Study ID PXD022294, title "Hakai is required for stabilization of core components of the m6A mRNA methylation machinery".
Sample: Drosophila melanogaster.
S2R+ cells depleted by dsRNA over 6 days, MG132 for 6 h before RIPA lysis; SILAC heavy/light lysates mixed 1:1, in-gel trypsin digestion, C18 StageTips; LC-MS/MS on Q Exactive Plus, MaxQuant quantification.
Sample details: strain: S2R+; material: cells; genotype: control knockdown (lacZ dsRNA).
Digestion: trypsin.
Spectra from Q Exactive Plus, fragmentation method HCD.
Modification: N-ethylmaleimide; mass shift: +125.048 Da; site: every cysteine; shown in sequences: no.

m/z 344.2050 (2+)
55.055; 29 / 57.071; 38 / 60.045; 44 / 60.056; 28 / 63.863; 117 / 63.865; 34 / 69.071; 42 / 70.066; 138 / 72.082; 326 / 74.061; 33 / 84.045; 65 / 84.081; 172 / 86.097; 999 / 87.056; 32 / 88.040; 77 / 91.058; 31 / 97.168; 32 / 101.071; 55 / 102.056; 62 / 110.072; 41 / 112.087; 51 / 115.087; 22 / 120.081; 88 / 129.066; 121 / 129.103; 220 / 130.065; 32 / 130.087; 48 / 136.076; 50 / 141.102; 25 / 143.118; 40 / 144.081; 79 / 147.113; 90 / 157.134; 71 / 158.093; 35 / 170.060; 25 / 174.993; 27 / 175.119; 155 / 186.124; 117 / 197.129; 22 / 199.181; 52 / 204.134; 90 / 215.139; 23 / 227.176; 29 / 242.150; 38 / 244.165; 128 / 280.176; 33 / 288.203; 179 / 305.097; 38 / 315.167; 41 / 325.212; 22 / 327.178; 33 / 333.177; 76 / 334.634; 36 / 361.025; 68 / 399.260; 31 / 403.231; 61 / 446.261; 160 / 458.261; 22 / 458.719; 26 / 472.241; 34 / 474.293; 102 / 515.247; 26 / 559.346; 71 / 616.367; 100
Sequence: AGLLEGK
Posterior probability: 99%
Formula: C30H54N8O10
Error: -1.2 ppm
Explained intensity: 49%
Measured neutral mass: 686.395 Da
Ion assignments: 147.113 (y_1), 204.134 (y_2), 333.177 (y_3), 446.261 (y_4), 559.346 (y_5), 280.176 (y_5++), 616.367 (y_6), 129.066 (b_2), 242.150 (b_3), 129.103 (y_1-H2O), 130.087 (y_1-NH3), 186.124 (y_2-H2O), 315.167 (y_3-H2O), 101.071 (a_2), 84.045 (Imm-E-H2O), 84.081 (Imm-K-NH3), 86.097 (Imm-L/I), 102.056 (Imm-E)